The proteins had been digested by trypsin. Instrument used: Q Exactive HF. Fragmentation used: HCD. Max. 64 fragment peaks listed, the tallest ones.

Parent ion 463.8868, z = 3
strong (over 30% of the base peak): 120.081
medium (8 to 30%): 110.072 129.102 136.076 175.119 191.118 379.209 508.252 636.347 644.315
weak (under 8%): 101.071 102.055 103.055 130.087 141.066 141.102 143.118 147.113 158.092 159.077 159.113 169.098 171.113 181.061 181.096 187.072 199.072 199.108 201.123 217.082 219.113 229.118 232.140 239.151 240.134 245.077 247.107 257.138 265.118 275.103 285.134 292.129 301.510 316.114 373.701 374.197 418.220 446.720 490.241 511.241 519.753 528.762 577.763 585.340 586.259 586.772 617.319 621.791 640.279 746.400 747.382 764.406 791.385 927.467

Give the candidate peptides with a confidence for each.
- FADEYQKEFGR: 99%

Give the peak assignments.
120.081 [Imm-F], 191.118 [a(2)+], 136.076 [Imm-Y], 636.347 [y(5)+], 508.252 [y(4)+], 379.209 [y(3)+], 175.119 [y(1)+], 764.406 [y(6)+], 245.077 [internal DE], 187.072 [internal AD], 102.055 [Imm-E], 927.467 [y(7)+], 217.082 [internal DE-CO], 232.140 [y(2)+], 316.114 [internal ADE], 292.129 [internal YQ], 621.791 [y(10)++], 519.753 [y(8)-H2O++], 159.077 [internal AD-CO], 219.113 [b(2)+], 374.197 [y(6)-NH3++], 747.382 [y(6)-NH3+], 528.762 [y(8)++], 101.071 [Imm-Q], 746.400 [y(6)-H2O+], 158.092 [y(1)-NH3+], 577.763 [y(9)-NH3++], 490.241 [y(4)-H2O+], 373.701 [y(6)-H2O++]